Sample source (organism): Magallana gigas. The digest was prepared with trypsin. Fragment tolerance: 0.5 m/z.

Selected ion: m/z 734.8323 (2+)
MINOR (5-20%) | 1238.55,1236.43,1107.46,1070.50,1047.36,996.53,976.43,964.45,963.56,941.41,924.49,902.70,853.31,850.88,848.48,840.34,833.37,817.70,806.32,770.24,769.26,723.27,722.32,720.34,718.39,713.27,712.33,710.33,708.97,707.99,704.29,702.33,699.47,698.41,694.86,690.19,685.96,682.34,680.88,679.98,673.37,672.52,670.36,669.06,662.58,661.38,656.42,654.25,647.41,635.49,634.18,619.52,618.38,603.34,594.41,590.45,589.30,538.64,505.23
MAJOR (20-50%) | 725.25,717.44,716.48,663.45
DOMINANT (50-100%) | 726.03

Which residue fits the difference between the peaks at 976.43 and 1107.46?
Difference 131.03, in line with methionine (M) (residue mass 131.04).

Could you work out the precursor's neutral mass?
Computed: 1467.650 Da. Method: (m/z − 1.00728) × 2.

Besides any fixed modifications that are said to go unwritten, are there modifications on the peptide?
No, none to report.

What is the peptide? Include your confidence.
MTEMQTELTEQK, highly likely, 90%

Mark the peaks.
  505.23 y4
  603.34 b5-H2O
  618.38 y5
  704.29 b6-H2O
  722.32 b6
  726.03 prec-H2O^2+
  833.37 b7-H2O
  848.48 y7
  964.45 b8
  976.43 y8
  1047.36 b9-H2O
  1107.46 y9
  1236.43 y10

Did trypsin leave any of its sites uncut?
No site was missed.